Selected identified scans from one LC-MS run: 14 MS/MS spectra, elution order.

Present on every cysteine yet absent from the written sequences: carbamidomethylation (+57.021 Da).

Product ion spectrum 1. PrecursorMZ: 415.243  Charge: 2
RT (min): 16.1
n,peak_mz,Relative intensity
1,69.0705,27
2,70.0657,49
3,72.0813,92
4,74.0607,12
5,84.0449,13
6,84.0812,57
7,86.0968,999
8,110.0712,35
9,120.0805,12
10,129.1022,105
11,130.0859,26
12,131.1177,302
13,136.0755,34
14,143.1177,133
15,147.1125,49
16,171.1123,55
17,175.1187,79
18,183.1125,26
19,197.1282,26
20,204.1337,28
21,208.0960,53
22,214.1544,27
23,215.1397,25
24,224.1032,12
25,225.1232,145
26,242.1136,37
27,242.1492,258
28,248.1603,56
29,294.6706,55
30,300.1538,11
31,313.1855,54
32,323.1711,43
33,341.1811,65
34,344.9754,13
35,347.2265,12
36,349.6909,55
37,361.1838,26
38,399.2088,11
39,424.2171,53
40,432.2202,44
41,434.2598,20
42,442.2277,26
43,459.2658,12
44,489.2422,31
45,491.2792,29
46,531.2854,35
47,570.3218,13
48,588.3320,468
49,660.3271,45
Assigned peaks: 147.1125 [y1]; 248.1603 [y2]; 347.2265 [y3]; 434.2598 [y4]; 491.2792 [y5]; 588.3320 [y6]; 294.6706 [y6^2+]; 242.1492 [b2]; 129.1022 [y1-18]; 130.0859 [y1-17]; 570.3218 [y6-18]; 349.6909 [y7-18^2+]; 225.1232 [b2-17]; 214.1544 [a2]; 224.1032 [internal PGS-18]; 242.1136 [internal PGS]; 341.1811 [internal PGSV]; 442.2277 [internal PGSVT]; 70.0657 [imm P]; 72.0813 [imm V]; 74.0607 [imm T]; 84.0449 [imm Q-17]; 84.0812 [imm K-17]; 86.0968 [imm L/I]
First choice: IQPGSVTK 99%
Formula: C36H64N10O12 | Explained intensity: 69% | Stretches of unproven order: I1-Q2

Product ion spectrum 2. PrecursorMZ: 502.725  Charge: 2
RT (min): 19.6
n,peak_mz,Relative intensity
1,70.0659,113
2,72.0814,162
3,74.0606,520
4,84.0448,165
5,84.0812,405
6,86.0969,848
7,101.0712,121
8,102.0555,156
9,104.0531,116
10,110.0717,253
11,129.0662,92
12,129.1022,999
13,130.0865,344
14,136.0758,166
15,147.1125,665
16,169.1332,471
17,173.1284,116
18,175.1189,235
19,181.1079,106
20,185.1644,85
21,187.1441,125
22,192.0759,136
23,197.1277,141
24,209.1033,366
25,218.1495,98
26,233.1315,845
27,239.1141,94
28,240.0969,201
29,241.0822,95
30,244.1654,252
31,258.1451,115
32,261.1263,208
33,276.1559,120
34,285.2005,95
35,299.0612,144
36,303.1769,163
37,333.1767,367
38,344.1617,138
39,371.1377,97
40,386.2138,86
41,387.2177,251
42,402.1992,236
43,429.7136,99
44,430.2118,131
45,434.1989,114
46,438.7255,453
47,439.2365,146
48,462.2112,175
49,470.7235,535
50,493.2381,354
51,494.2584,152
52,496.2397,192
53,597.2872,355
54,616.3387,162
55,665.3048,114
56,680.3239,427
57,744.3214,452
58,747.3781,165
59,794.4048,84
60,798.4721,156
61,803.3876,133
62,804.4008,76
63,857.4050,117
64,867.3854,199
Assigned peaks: 147.1125 [y1]; 276.1559 [y2]; 333.1767 [y3]; 496.2397 [y4]; 597.2872 [y5]; 744.3214 [y6]; 857.4050 [y7]; 261.1263 [b2]; 129.1022 [y1-18]; 130.0865 [y1-17]; 258.1451 [y2-18]; 680.3239 [y6-64]; 197.1277 [b2-64]; 344.1617 [b3-64]; 233.1315 [a2]; 470.7235 [precursor-64^2+]; 74.0606 [imm T]; 84.0448 [imm E-18]; 84.0812 [imm K-17]; 86.0969 [imm L/I]; 102.0555 [imm E]; 104.0531 [imm M]; 136.0758 [imm Y]
First choice: M[Oxidation]LM[Oxidation]TYGEK 99%
Formula: C42H69N9O15S2 | Explained intensity: 55% | Stretches of unproven order: none

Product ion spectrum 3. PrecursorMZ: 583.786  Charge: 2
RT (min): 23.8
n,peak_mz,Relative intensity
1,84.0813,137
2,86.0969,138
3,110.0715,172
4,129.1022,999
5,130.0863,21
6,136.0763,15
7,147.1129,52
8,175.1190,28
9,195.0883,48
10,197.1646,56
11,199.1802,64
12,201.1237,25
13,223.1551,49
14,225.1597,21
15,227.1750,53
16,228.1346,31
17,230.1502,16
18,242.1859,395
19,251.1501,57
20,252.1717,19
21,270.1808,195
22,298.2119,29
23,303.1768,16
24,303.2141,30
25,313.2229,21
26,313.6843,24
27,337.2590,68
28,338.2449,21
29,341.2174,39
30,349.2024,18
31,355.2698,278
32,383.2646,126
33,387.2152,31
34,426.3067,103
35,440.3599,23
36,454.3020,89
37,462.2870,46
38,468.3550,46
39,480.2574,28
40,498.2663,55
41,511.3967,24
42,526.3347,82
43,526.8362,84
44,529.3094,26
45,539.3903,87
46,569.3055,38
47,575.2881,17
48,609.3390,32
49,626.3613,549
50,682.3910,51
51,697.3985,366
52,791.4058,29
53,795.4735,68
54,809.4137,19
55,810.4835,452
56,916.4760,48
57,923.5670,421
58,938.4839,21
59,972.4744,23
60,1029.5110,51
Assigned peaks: 175.1190 [y1]; 303.1768 [y2]; 809.4137 [y6]; 972.4744 [y7]; 1029.5110 [y8]; 195.0883 [b2]; 791.4058 [y6-18]; 86.0969 [imm L/I]; 110.0715 [imm H]; 136.0763 [imm Y]
First choice: HGYYTIEQR 90%
Formula: C52H75N15O16 | Explained intensity: 9% | Stretches of unproven order: Y4-E7
Probably co-isolated: IKIIAPPERK/2 at m/z 582.88, with 147.1129 [y1]; 242.1859 [b2]; 303.2141 [y2]; 355.2698 [b3]; 468.3550 [b4]; 529.3094 [y4]; 539.3903 [b5]; 626.3613 [y5]; 697.3985 [y6]; 810.4835 [y7]; 923.5670 [y8]

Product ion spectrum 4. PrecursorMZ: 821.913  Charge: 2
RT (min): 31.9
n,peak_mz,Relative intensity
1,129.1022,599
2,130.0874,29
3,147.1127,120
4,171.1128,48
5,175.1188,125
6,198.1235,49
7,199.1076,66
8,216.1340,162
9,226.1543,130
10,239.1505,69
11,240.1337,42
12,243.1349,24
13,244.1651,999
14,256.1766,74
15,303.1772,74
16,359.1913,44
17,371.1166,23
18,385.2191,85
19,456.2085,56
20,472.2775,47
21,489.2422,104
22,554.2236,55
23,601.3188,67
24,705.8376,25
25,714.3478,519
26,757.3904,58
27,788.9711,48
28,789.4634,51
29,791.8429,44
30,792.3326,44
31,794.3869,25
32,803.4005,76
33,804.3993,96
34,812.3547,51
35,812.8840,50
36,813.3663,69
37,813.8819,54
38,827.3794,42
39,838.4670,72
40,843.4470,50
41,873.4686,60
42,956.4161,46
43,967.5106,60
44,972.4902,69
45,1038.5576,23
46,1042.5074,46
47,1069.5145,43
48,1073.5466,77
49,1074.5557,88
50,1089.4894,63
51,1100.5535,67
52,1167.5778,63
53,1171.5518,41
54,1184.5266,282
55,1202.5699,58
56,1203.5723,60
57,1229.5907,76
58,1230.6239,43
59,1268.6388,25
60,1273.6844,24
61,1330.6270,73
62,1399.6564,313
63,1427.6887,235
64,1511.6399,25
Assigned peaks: 147.1127 [y1]; 244.1651 [y2]; 359.1913 [y3]; 472.2775 [y4]; 601.3188 [y5]; 843.4470 [y7]; 972.4902 [y8]; 1100.5535 [y9]; 1229.5907 [y10]; 1330.6270 [y11]; 1427.6887 [y12]; 714.3478 [y12^2+]; 216.1340 [b2]; 1042.5074 [b9]; 1171.5518 [b10]; 1399.6564 [b12]; 129.1022 [y1-18]; 130.0874 [y1-17]; 226.1543 [y2-18]; 705.8376 [y12-17^2+]; 198.1235 [b2-18]; 199.1076 [b2-17]; 456.2085 [b8-18^2+]; 243.1349 [internal EI]
First choice: SKPTEQEEIELDPK 99%
Formula: C70H115N17O28 | Explained intensity: 61% | Stretches of unproven order: S1-K2, E8-I9

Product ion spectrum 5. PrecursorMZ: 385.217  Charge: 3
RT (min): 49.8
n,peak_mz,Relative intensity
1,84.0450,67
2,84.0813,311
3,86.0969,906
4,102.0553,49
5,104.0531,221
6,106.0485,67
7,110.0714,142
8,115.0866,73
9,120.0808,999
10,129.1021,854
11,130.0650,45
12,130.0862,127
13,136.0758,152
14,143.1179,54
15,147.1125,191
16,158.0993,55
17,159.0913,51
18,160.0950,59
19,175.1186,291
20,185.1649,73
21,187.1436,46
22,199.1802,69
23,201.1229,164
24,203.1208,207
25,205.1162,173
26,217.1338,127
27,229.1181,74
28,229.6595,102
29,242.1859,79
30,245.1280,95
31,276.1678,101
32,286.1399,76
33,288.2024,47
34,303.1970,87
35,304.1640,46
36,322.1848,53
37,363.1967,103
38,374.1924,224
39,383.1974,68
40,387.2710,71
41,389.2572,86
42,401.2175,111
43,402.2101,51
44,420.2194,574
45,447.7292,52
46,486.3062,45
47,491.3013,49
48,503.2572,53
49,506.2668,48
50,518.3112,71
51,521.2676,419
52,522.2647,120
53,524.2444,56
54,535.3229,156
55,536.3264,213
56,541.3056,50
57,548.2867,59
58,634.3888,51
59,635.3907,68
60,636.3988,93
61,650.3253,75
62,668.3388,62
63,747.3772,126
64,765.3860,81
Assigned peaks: 175.1186 [y1]; 276.1678 [y2]; 363.1967 [y3]; 420.2194 [y4]; 521.2676 [y5]; 668.3388 [y6]; 765.3860 [y7]; 383.1974 [y7^2+]; 242.1859 [b2]; 389.2572 [b3]; 486.3062 [b4]; 402.2101 [y4-18]; 503.2572 [y5-18]; 650.3253 [y6-18]; 747.3772 [y7-18]; 374.1924 [y7-18^2+]; 447.7292 [y8-18^2+]; 217.1338 [internal FP-28]; 245.1280 [internal FP]; 84.0813 [imm K-17]; 86.0969 [imm L/I]; 120.0808 [imm F]
First choice: LKFPFTGSTR 99%
Formula: C54H84N14O14 | Explained intensity: 52% | Stretches of unproven order: L1-K2

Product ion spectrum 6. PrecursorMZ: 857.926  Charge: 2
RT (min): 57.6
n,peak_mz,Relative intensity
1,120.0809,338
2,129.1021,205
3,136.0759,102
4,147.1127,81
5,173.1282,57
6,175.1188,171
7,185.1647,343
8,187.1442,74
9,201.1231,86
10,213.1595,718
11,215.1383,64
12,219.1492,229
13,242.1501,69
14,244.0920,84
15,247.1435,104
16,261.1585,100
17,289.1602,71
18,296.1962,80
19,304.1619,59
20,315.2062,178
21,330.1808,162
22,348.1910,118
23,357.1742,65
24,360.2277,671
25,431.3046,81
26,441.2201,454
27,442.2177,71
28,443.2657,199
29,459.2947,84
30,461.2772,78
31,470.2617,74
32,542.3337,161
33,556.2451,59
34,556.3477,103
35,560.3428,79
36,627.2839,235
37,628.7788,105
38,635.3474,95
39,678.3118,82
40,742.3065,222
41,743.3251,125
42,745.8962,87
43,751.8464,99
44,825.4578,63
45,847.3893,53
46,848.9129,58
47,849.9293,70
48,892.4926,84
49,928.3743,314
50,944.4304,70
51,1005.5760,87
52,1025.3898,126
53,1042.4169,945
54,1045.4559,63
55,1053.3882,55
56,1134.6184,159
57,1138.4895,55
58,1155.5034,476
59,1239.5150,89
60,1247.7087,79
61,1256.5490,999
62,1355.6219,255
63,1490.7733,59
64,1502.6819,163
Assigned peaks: 175.1188 [y1]; 304.1619 [y2]; 441.2201 [y3]; 556.2451 [y4]; 627.2839 [y5]; 742.3065 [y6]; 928.3743 [y8]; 1042.4169 [y9]; 1155.5034 [y10]; 1256.5490 [y11]; 628.7788 [y11^2+]; 1355.6219 [y12]; 678.3118 [y12^2+]; 1502.6819 [y13]; 751.8464 [y13^2+]; 213.1595 [b2]; 360.2277 [b3]; 459.2947 [b4]; 560.3428 [b5]; 1025.3898 [y9-17]; 1239.5150 [y11-17]; 542.3337 [b5-18]; 185.1647 [a2]; 431.3046 [a4]; 848.9129 [precursor-18^2+]; 173.1282 [internal VT-28]; 187.1442 [internal TI-28]; 201.1231 [internal VT]; 215.1383 [internal TI]; 219.1492 [internal FV-28]; 247.1435 [internal FV]; 261.1585 [internal LF]; 330.1808 [internal FVT-18]; 348.1910 [internal FVT]; 461.2772 [internal LFVT]; 120.0809 [imm F]
First choice: VLFVTINADDADHER 99%
Formula: C74H115N21O26 | Explained intensity: 77% | Stretches of unproven order: V1-L2, A8-D9

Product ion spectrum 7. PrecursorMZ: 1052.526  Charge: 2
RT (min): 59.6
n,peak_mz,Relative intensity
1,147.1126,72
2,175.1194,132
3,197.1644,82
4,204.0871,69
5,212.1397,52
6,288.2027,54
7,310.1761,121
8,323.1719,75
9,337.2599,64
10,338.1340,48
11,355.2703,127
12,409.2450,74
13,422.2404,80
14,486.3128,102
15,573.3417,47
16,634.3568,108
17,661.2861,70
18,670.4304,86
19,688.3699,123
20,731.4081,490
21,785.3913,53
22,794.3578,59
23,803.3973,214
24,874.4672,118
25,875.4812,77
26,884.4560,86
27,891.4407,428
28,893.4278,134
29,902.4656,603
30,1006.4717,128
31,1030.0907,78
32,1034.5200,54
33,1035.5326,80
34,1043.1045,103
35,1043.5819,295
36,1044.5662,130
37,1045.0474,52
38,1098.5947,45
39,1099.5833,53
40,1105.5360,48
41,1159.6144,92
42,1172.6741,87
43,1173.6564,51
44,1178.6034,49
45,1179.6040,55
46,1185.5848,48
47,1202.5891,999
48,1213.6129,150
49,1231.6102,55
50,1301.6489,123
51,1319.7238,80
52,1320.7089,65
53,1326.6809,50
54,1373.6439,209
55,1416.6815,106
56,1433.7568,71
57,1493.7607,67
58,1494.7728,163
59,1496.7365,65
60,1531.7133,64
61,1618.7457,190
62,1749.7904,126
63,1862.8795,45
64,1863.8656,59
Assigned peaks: 147.1126 [y1]; 310.1761 [y2]; 409.2450 [y3]; 634.3568 [y5]; 731.4081 [y6]; 891.4407 [y7]; 1006.4717 [y8]; 1105.5360 [y9]; 1202.5891 [y10]; 1301.6489 [y11]; 1416.6815 [y12]; 1531.7133 [y13]; 1618.7457 [y14]; 1749.7904 [y15]; 1862.8795 [y16]; 355.2703 [b3]; 486.3128 [b4]; 573.3417 [b5]; 688.3699 [b6]; 803.3973 [b7]; 902.4656 [b8]; 1098.5947 [b10]; 1213.6129 [b11]; 1373.6439 [b12]; 337.2599 [b3-18]; 785.3913 [b7-18]; 884.4560 [b8-18]; 874.4672 [a8]; 323.1719 [internal PPQ]; 422.2404 [internal PPQV]
First choice: KLLMSDDVPVDCPPQVYK 99%
Formula: C93H150N22O29S2 | Explained intensity: 65% | Stretches of unproven order: K1-L2, P14-Q15

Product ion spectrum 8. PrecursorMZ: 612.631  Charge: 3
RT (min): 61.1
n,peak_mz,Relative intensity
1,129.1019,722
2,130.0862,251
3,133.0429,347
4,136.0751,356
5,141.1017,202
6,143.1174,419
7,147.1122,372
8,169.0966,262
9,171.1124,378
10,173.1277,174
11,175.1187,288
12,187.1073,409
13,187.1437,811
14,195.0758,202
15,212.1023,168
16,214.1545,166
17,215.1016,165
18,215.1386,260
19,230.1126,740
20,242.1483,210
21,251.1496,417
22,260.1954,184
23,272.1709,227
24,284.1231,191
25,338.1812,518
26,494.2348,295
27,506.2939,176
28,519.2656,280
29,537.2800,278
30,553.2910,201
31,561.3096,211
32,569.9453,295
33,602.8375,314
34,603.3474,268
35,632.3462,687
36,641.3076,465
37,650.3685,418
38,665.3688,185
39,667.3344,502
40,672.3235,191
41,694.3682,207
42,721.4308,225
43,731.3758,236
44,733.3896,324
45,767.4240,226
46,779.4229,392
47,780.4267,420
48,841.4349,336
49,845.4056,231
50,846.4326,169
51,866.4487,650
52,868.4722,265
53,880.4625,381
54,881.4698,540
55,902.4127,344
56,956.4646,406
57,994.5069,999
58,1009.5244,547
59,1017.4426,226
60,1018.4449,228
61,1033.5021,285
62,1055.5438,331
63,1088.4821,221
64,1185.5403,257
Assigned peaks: 175.1187 [y1]; 494.2348 [y4]; 641.3076 [y5]; 845.4056 [y7]; 902.4127 [y8]; 1017.4426 [y9]; 1088.4821 [y10]; 1185.5403 [y11]; 251.1496 [b2]; 537.2800 [b5]; 650.3685 [b6]; 519.2656 [b5-18]; 632.3462 [b6-18]; 284.1231 [internal PAD]; 1018.4449 [y9 M+1]
First choice: IHGQTIPADGGFFSMTR picked at isotope +1 90%
Formula: C81H123N23O24S | Explained intensity: 22% | Stretches of unproven order: I1-H2, G3-T5, G11-F12, S14-T16

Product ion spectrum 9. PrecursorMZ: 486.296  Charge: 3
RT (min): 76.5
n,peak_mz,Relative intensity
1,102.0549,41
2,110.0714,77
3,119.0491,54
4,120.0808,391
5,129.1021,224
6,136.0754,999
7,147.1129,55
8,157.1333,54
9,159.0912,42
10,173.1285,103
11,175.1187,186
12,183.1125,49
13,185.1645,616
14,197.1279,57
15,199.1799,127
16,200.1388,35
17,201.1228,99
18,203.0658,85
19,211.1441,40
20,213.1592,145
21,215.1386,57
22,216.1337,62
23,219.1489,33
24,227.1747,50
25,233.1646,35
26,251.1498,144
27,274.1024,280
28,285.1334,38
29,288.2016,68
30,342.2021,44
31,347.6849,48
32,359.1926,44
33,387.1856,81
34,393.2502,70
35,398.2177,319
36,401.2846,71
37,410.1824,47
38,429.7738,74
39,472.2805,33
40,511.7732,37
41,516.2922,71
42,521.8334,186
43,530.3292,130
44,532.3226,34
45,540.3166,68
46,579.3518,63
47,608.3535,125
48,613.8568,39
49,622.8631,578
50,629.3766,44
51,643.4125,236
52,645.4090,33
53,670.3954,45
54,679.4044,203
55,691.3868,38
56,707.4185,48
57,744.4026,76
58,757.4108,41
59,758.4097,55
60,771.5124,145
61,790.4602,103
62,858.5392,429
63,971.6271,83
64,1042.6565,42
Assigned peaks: 175.1187 [y1]; 288.2016 [y2]; 401.2846 [y3]; 530.3292 [y4]; 643.4125 [y5]; 771.5124 [y6]; 858.5392 [y7]; 429.7738 [y7^2+]; 971.6271 [y8]; 1042.6565 [y9]; 521.8334 [y9^2+]; 579.3518 [y10^2+]; 622.8631 [y11^2+]; 679.4044 [y12^2+]; 213.1592 [b2]; 613.8568 [y11-18^2+]; 670.3954 [y12-18^2+]; 185.1645 [a2]; 173.1285 [internal LS-28]; 183.1125 [internal LS-18]; 199.1799 [internal IL-28]; 201.1228 [internal LS]; 203.0658 [internal SD]; 216.1337 [internal SK]; 227.1747 [internal IL]; 274.1024 [internal SDA]; 387.1856 [internal LSDA]; 102.0549 [imm E]
First choice: VLSDALSKLEILR 99%
Formula: C65H117N17O20 | Explained intensity: 54% | Stretches of unproven order: none

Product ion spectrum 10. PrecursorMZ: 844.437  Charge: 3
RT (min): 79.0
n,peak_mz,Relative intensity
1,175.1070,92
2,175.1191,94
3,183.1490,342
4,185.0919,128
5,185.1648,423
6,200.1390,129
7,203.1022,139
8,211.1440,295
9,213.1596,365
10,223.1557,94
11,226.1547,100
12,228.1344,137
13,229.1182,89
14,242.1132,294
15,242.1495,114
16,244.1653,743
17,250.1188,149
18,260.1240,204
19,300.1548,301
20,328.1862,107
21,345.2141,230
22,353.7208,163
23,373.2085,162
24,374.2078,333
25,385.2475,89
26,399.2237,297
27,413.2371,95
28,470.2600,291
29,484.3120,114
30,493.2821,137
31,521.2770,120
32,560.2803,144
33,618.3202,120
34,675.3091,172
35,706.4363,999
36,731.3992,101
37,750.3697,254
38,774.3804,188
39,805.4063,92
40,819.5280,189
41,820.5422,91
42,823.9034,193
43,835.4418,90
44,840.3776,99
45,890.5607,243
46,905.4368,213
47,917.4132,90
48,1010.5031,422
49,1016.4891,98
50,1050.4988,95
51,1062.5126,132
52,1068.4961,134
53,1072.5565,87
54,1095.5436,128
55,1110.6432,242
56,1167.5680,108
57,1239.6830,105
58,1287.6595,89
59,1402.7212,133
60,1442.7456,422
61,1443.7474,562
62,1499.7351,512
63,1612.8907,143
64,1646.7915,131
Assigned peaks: 203.1022 [y3^2+]; 731.3992 [y6]; 1287.6595 [y11]; 1499.7351 [y13]; 750.3697 [y13^2+]; 1646.7915 [y14]; 823.9034 [y14^2+]; 905.4368 [y15^2+]; 1010.5031 [y17^2+]; 213.1596 [b2]; 399.2237 [b4]; 185.1648 [a2]; 300.1548 [internal LAD]; 374.2078 [internal PIY]; 413.2371 [internal LADL]; 521.2770 [internal PIYF]
First choice: VLADLPIYFPDENGQKLNVEEK 90%
Formula: C115H179N27O37 | Explained intensity: 30% | Stretches of unproven order: V1-L2, A3-D4, P6-I7, P10-D11, E12-K16, L17-V19, E20-K22

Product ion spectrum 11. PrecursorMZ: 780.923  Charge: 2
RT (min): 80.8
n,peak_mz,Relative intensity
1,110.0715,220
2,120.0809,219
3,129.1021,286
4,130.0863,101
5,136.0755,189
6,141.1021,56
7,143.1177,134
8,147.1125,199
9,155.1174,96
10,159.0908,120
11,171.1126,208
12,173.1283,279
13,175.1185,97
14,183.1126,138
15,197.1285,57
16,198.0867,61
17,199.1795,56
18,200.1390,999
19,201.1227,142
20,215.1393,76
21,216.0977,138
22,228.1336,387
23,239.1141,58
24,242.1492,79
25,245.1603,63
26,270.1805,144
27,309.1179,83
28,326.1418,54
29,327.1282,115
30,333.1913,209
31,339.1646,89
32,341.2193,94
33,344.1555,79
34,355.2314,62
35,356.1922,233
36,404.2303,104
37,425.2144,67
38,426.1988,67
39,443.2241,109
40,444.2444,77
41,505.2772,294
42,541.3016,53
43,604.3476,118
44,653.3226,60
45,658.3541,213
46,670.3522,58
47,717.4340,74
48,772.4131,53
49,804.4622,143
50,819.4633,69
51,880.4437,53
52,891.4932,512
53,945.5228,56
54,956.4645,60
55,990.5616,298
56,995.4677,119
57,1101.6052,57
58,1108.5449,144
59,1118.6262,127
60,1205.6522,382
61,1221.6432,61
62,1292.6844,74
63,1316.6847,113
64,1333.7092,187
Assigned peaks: 147.1125 [y1]; 333.1913 [y2]; 404.2303 [y3]; 505.2772 [y4]; 604.3476 [y5]; 717.4340 [y6]; 804.4622 [y7]; 891.4932 [y8]; 990.5616 [y9]; 1118.6262 [y10]; 1205.6522 [y11]; 1333.7092 [y12]; 228.1336 [b2]; 356.1922 [b3]; 443.2241 [b4]; 670.3522 [b6]; 129.1021 [y1-18]; 130.0863 [y1-17]; 1101.6052 [y10-17]; 1316.6847 [y12-17]; 658.3541 [y12-18^2+]; 339.1646 [b3-17]; 425.2144 [b4-18]; 426.1988 [b4-17]; 653.3226 [b6-17]; 200.1390 [a2]; 772.4131 [precursor-17^2+]; 173.1283 [internal SL-28]; 183.1126 [internal SL-18]; 198.0867 [internal QS-18]; 201.1227 [internal SL]; 216.0977 [internal QS]; 242.1492 [internal IQ]; 344.1555 [internal QSQ]; 159.0908 [imm W]
First choice: NIQSQVSSLVTAWK 99%
Formula: C69H113N19O22 | Explained intensity: 70% | Stretches of unproven order: N1-I2
Probably co-isolated: AVVALLDNYELDVK/2 at m/z 781.43, with 171.1126 [b2]; 270.1805 [b3]; 341.2193 [b4]; 880.4437 [y7]; 995.4677 [y8]; 1108.5449 [y9]; 1221.6432 [y10]

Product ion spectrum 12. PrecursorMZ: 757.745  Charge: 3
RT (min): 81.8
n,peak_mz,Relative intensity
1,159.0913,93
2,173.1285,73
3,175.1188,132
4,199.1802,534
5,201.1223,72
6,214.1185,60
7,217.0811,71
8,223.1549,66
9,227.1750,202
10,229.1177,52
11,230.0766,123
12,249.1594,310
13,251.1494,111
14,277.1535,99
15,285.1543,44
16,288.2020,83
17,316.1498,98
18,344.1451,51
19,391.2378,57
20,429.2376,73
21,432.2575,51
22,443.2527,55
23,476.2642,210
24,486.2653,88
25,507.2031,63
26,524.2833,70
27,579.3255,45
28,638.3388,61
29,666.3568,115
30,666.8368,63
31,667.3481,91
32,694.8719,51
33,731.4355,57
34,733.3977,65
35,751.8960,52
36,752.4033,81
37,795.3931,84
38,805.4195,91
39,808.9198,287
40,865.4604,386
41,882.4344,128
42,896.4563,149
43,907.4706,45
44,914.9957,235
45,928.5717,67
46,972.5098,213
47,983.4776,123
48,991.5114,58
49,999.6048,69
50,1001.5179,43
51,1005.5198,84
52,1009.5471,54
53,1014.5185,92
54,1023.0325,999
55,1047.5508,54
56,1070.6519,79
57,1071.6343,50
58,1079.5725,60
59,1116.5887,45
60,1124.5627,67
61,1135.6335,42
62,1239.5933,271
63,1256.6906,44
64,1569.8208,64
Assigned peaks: 175.1188 [y1]; 476.2642 [y4]; 1005.5198 [y9]; 638.3388 [y11^2+]; 694.8719 [y12^2+]; 751.8960 [y13^2+]; 808.9198 [y14^2+]; 865.4604 [y15^2+]; 914.9957 [y16^2+]; 972.5098 [y17^2+]; 1023.0325 [y18^2+]; 1079.5725 [y19^2+]; 227.1750 [b2]; 443.2527 [b4]; 1014.5185 [y18-17^2+]; 199.1802 [a2]; 217.0811 [internal TD]; 316.1498 [internal TDV]; 752.4033 [y13^2+ M+1]
First choice: LITDVINNINRPVAFDAVMR 99%
Formula: C100H167N29O29S | Explained intensity: 51% | Stretches of unproven order: N10-R11, P12-D16, A17-M19

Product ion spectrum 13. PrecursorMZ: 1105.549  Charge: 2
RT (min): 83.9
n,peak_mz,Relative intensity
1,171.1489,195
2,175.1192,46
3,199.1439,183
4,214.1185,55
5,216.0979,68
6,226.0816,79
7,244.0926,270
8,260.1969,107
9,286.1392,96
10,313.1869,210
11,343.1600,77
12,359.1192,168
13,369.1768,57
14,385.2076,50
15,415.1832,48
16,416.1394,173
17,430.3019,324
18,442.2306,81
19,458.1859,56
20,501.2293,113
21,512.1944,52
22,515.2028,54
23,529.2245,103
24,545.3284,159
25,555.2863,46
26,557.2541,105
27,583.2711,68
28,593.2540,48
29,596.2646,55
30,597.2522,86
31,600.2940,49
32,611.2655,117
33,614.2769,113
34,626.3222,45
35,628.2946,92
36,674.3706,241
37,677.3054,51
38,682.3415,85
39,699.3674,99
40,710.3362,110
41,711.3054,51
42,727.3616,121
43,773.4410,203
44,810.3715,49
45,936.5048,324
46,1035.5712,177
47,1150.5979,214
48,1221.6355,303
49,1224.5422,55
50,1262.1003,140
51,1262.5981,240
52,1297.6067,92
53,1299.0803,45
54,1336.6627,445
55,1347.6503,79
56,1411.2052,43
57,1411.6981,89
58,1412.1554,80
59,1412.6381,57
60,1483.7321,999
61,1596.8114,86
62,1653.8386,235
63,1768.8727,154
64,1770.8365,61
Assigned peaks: 260.1969 [y2]; 430.3019 [y4]; 545.3284 [y5]; 674.3706 [y6]; 773.4410 [y7]; 936.5048 [y8]; 1035.5712 [y9]; 1150.5979 [y10]; 1221.6355 [y11]; 1336.6627 [y12]; 1483.7321 [y13]; 1596.8114 [y14]; 1653.8386 [y15]; 1768.8727 [y16]; 199.1439 [b2]; 313.1869 [b3]; 442.2306 [b4]; 557.2541 [b5]; 614.2769 [b6]; 727.3616 [b7]; 596.2646 [b6-18]; 597.2522 [b6-17]; 710.3362 [b7-17]; 171.1489 [a2]; 699.3674 [a7]; 214.1185 [internal VN]; 216.0979 [internal NE-28]; 226.0816 [internal NE-18]; 244.0926 [internal NE]; 286.1392 [internal DGI]; 343.1600 [internal VNE]; 359.1192 [internal NED]; 415.1832 [internal EDGI]; 416.1394 [internal NEDG]; 458.1859 [internal VNED]
First choice: VVNEDGIFDADVYVEDGIIK 99%
Formula: C99H152N22O35 | Explained intensity: 75% | Stretches of unproven order: G17-I18, I19-K20

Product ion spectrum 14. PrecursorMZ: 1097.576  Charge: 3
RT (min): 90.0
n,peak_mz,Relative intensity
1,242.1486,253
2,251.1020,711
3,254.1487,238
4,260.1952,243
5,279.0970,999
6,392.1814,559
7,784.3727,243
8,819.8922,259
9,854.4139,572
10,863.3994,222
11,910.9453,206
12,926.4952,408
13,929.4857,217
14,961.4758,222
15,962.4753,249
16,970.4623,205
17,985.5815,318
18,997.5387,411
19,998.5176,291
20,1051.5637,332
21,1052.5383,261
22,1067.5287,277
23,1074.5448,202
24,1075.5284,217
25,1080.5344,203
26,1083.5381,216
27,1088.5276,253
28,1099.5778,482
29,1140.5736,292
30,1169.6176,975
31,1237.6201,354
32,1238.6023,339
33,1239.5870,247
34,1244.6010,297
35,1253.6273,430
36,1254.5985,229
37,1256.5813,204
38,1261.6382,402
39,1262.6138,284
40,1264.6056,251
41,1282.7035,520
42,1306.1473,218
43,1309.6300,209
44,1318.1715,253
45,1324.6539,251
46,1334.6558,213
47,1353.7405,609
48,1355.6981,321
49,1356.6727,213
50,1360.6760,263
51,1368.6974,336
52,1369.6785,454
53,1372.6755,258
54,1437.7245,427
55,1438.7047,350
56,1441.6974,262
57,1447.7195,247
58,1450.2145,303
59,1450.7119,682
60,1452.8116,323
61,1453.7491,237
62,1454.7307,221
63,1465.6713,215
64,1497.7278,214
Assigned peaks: 260.1952 [y2]; 926.4952 [y7]; 997.5387 [y8]; 1169.6176 [y10]; 1282.7035 [y11]; 1353.7405 [y12]; 1452.8116 [y13]; 1253.6273 [b10]; 1324.6539 [b11]; 784.3727 [b13^2+]; 819.8922 [b14^2+]; 863.3994 [b15^2+]; 854.4139 [b15-18^2+]; 910.9453 [b16-18^2+]; 1052.5383 [b19-18^2+]; 1450.7119 [b26-18^2+]
First choice: IDIQPTHVYWAENASLVALATADQYFILK 90%
Formula: C154H232N36O44 | Explained intensity: 31% | Stretches of unproven order: I1-W10, E12-N13, A20-T21, D23-I27, L28-K29

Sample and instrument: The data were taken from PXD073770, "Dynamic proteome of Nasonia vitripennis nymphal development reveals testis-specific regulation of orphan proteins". Sample from Nasonia vitripennis. Proteins were subjected to digestion with trypsin. The data come from Q Exactive HF.